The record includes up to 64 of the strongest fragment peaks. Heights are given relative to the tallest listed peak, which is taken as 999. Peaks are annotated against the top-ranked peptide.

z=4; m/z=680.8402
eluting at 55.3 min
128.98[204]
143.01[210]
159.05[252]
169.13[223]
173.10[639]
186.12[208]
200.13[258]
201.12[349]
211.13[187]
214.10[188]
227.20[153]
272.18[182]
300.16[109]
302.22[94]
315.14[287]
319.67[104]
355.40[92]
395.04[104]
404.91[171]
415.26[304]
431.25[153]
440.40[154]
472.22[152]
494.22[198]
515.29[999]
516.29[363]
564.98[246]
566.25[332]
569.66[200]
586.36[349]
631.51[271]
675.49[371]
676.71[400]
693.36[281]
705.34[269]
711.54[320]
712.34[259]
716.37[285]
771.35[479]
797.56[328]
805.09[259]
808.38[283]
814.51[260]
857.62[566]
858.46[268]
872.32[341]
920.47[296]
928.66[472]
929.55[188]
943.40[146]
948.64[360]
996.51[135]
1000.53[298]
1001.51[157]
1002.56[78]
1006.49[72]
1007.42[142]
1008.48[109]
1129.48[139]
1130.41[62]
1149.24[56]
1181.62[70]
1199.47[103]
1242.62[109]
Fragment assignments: y5 = 515.29, y18++ = 857.62, y8 = 771.35, y5 iso1 = 516.29, y6 = 586.36, y9 = 872.32, y11 = 1000.53, b4 = 315.14, b9 = 808.38, b2 = 143.01, a3 = 186.12, y1-H2O = 128.98, b3 = 214.10, y11 iso1 = 1001.51, y10++ = 472.22, y10 = 943.40, b11 = 1007.42, y12 = 1129.48, b11 iso1 = 1008.48, y13 = 1242.62, b7++ = 319.67, y21++ = 1006.49, y12 iso1 = 1130.41
Candidate sequences:
1. AAATPEPAVAQPDSTALEGATGQAPPSSK (near certain)
Modified residues: none | Elemental formula: C115H186N32O44 | Error: +0.6 ppm | Matched intensity: 38% | Cleavages seen: 15 of 28 | Species: Mus musculus

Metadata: Sample species: Mus musculus. Cleavage enzyme: trypsin. Instrument: Orbitrap Fusion Lumos; fragmentation: HCD. The fragment scans are low resolution (about ±0.5 m/z).